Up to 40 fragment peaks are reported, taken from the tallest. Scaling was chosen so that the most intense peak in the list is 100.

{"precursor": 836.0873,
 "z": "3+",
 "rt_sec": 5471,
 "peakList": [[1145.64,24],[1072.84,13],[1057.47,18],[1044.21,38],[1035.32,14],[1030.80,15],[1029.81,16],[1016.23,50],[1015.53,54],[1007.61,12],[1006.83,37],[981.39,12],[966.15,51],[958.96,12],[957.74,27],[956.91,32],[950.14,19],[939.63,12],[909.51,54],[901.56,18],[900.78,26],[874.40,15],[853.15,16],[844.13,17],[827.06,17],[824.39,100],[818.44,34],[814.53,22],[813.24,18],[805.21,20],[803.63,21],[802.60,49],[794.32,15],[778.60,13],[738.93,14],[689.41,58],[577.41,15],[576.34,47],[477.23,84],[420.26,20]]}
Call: QAM(ox)KDAGLTNSDIDEVILVGGSTR
Estimated confidence: 90%
Mods: oxidation on M3
Calculated monoisotopic mass: 2505.2381 Da
Precursor mass error: +0.8 ppm
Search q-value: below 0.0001
Source protein: Chaperone protein DnaK (dnaK, A6QHC3)
Species: Staphylococcus aureus
Observed mass: 2505.240 Da
Stretches of unproven order: Q1-I13, S22-R24
Marked peaks: y4 (420.26) | y5 (477.23) | y6 (576.34) | y6 13C (577.41) | y7 (689.41) | b14²⁺ (738.93) | b15-H2O²⁺ (794.32) | y8 (802.60) | b16-H2O²⁺ (844.13) | b16²⁺ (853.15) | y9 (901.56) | b17²⁺ (909.51) | y19-H2O²⁺ (950.14) | b18²⁺ (966.15) | b19²⁺ (1015.53) | b20²⁺ (1044.21) | b21²⁺ (1072.84) | y11 (1145.64)

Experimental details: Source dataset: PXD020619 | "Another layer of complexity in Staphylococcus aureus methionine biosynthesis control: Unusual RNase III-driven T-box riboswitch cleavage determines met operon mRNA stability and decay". Origin (species): Staphylococcus aureus subsp. aureus str. Newman. Recorded for this sample: strain: Newman; material: cells; medium: chemically defined medium without methionine; treatment: methionine addition after methionine deprivation; dose: 10 mM methionine; time: 60 min after methionine addition; method: Orbitrap Elite, label-free. Protease for the digest: trypsin. Peptides were fragmented with CID. Fragments were measured at unit resolution, so match them within 0.5 m/z.